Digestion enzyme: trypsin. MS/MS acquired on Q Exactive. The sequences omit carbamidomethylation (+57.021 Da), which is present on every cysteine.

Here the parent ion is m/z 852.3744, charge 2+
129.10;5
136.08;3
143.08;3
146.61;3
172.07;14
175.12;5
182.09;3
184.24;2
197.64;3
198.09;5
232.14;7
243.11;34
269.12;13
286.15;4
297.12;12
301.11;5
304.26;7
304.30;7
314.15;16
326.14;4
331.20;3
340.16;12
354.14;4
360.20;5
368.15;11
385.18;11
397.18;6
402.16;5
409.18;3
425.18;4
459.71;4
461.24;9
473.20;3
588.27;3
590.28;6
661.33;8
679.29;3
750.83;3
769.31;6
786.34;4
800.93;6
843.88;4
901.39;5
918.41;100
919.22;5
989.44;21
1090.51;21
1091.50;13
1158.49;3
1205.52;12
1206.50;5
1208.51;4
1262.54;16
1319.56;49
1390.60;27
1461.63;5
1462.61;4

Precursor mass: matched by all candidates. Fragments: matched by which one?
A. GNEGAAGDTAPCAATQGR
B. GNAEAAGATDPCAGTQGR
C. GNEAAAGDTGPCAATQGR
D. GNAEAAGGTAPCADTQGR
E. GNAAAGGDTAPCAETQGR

E (GNAAAGGDTAPCAETQGR). Matched fragment ions of the b and y series: 6 for A, 7 for B, 6 for C, 7 for D and 19 for E.

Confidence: 99%
Fragment matches: y(8) 918.41; y(13) 1319.56; b(3) 243.11; y(14) 1390.60; y(10) 1090.51; y(9) 989.44; y(12) 1262.54; b(4) 314.15; b(2) 172.07; y(11) 1205.52; b(4)-NH3 297.12; b(5) 385.18; b(5)-NH3 368.15; y(4) 461.24; y(6) 661.33; y(2) 232.14; b(10)-NH3 769.31; y(5) 590.28; int. AGGD 301.11; y(3) 360.20; y(1) 175.12; y(15) 1461.63; y(8)-NH3 901.39; b(6)-NH3 425.18; a(4) 286.15; b(10) 786.34; int. AA 143.08